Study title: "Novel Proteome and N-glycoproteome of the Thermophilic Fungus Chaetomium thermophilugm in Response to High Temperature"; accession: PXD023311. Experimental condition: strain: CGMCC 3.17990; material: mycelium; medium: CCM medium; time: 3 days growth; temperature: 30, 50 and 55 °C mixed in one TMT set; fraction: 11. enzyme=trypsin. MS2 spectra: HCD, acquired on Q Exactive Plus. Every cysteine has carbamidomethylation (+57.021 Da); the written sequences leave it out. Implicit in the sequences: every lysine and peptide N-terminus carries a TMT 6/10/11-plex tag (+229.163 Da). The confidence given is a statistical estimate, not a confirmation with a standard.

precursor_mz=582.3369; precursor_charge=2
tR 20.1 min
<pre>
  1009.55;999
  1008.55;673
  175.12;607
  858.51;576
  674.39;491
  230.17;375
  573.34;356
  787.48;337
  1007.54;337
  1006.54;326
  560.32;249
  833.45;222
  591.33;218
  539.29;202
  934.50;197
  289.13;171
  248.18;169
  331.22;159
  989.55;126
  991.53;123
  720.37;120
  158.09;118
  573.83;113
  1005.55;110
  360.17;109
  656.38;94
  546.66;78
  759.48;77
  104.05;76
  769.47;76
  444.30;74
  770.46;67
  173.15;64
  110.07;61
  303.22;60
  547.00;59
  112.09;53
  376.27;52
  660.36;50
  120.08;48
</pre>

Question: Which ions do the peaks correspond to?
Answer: y_1 175.12; b_6 858.51; b_4 674.39; tag ion 230.17; b_3 573.34; b_5 787.48; y_7 833.45; y_5 591.33; y_2-NH3 289.13; b_1 331.22; b_7 989.55; y_6 720.37; y_1-NH3 158.09; y_3-NH3 360.17; b_4-H2O 656.38; a_5 759.48; imm(M) 104.05; b_5-H2O 769.47; b_2 444.30; a_1 303.22; imm(R-NH3) 112.09

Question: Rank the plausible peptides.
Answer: {"TLETIAMR": 0.99}

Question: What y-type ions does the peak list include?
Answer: y1, y5, y6 and y7.

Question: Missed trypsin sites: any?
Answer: It has none.

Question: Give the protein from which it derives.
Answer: Isopenicillin N synthase-like Fe(2+) 2OG dioxygenase domain-containing protein (CTHT_0021570, G0S3K4, Chaetomium thermophilum), residues 297 to 304.